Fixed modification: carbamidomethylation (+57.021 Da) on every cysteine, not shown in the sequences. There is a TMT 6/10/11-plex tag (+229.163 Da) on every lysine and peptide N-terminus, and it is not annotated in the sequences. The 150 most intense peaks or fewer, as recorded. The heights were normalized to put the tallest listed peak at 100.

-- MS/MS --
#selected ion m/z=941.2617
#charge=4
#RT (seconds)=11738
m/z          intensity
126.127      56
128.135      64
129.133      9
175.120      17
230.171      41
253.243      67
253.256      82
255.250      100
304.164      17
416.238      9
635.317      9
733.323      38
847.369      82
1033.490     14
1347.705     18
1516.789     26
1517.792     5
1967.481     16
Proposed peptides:
1. GESDDNPWSTNVKKGILSLLEMNLEER [0.90]
Modifications: only the fixed ones; Molecular formula: C155[13C]12H272N39[15N]3O53S; Explained intensity: 56%; Backbone bonds with an ion: 7 of 26; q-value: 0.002; Protein: Vitellogenin (MGAL_10B083961, A0A8B6F3S5); Protein positions: 130-156; Organism: Mytilus galloprovincialis; Precursor neutral mass: 3761.018 Da
Interpreted peaks: 175.120 -> y1 +R | 304.164 -> y2 +E | 1033.490 -> y8 | 1516.789 -> y13 | 416.238 -> b2 +GE | 733.323 -> b5 +SDD | 847.369 -> b6 +N | 230.171 -> cleaved tag | 126.127 -> reporter | 128.135 -> reporter | 129.133 -> reporter | 1517.792 -> y13 iso1

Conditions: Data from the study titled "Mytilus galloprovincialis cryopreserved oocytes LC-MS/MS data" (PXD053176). The sample material stems from Mytilus galloprovincialis. Conditions of this sample: material: oocytes; multiplexed conditions: seawater control, DMSO 1.5 M, ethylene glycol 1.5 M, each cryoprotectant with flash freezing or monitored slow freezing; fraction: 8. Digest: trypsin. The mass spectrometer was LTQ Orbitrap Elite.